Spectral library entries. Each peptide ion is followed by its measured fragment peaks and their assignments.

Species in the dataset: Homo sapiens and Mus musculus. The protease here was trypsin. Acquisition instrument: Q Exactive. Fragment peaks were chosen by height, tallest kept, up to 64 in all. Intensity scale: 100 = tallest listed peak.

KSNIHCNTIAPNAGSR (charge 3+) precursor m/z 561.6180
124.550: 3; 129.102: 35; 131.801: 3; 136.076: 4; 137.401: 3; 141.103: 3; 147.113: 6; 159.841: 4;
175.119: 18 [y1]; 197.127: 4; 200.103: 6; 201.123: 7; 292.641: 10 [y6-NH3++]; 297.302: 4; 301.155: 37 [y6++]; 303.213: 6;
319.171: 5 [y3]; 373.946: 4; 390.209: 9 [y4]; 399.190: 14 [b7++]; 414.135: 4; 427.204: 11; 435.717: 15; 440.708: 30 [b8-H2O++];
449.714: 23 [b8++]; 474.738: 5; 483.751: 14; 492.258: 17; 497.249: 9 [b9-H2O++]; 504.253: 18 [y5]; 506.763: 5; 516.042: 10;
541.774: 5 [b10++]; 584.275: 6 [y6-NH3]; 601.304: 100 [y6]; 631.310: 4; 662.837: 9; 672.341: 58 [y7]; 785.413: 9; 862.399: 5;
880.409: 8 [b8-H2O]; 898.421: 15 [b8]; 899.413: 5; 1011.508: 7 [b9]; 1082.541: 5 [b10]; 1473.866: 6
Chance of being right: 0.99

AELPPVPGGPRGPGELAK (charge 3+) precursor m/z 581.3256
126.055: 3; 129.102: 15 [y1-H2O]; 130.086: 5 [y1-NH3]; 136.075: 3; 147.113: 9 [y1]; 155.081: 6 [PG internal]; 167.117: 2 [PP-CO internal]; 169.133: 13 [PV-CO internal];
173.092: 25 [a2]; 175.119: 3; 178.053: 2; 183.149: 6 [LP-CO internal]; 185.165: 15; 195.112: 5 [PP internal]; 197.012: 4; 197.128: 9 [PV internal];
201.087: 55 [b2]; 210.025: 2; 211.144: 4 [LP internal]; 213.159: 4; 218.150: 4 [y2]; 225.007: 5; 243.017: 3; 266.186: 2;
294.180: 16 [PPV internal]; 314.171: 6 [b3]; 331.234: 3 [y3]; 333.137: 2; 351.148: 5; 368.180: 2; 379.211: 2; 444.585: 4;
459.744: 2; 460.245: 2; 473.282: 4; 476.936: 87 [y15+++]; 495.266: 3; 549.789: 7; 568.314: 72 [y12++]; 592.332: 3;
606.329: 9; 617.846: 13 [y13++]; 627.848: 2; 630.318: 2; 641.848: 10 [b14++]; 650.854: 8; 666.374: 50 [y14++]; 680.843: 9;
705.894: 3 [y15-H2O++]; 706.393: 5 [y15-NH3++]; 714.900: 100 [y15++]; 737.381: 2; 765.896: 48; 771.444: 2 [y16++]; 805.393: 3; 814.369: 2;
815.435: 8; 918.484: 3; 989.512: 4; 1007.531: 3; 1058.508: 3; 1135.621: 30 [y12]; 1234.691: 2 [y13]; 1331.743: 5 [y14]
Chance of being right: 0.99

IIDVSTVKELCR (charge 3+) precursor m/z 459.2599
102.055: 14 [immonium E]; 103.021: 24; 110.071: 25; 112.062: 13; 115.087: 9; 118.999: 19; 119.049: 9; 120.081: 23;
129.102: 63; 133.086: 27; 134.993: 26; 136.075: 43; 160.043: 11; 165.004: 11; 167.055: 17; 173.129: 8;
175.119: 32 [y1]; 176.020: 10; 178.053: 13; 187.107: 78; 199.180: 100 [a2]; 201.123: 10; 208.006: 20; 209.014: 12;
210.025: 14; 212.041: 10; 215.103: 27; 220.926: 27; 221.910: 16; 225.043: 15; 227.175: 11 [b2]; 229.119: 17;
239.094: 20; 247.986: 8; 270.144: 15; 274.020: 11; 278.931: 14; 278.992: 7; 281.916: 9; 285.012: 89;
286.009: 26; 292.031: 11; 299.062: 11; 311.875: 16; 323.923: 13; 385.171: 16; 391.211: 13 [y3]; 413.037: 9;
424.202: 8; 424.736: 12 [y7++]; 442.026: 11; 468.252: 42 [y8++]; 503.291: 11; 516.288: 11; 517.787: 34 [y9++]; 520.255: 29 [y4];
575.299: 80 [y10++]; 631.839: 22 [y11++]; 632.342: 25 [y11++ 13C]; 648.350: 55 [y5]; 747.416: 26 [y6]; 848.464: 21 [y7]; 935.497: 53 [y8]; 1034.564: 8 [y9]
Chance of being right: 0.99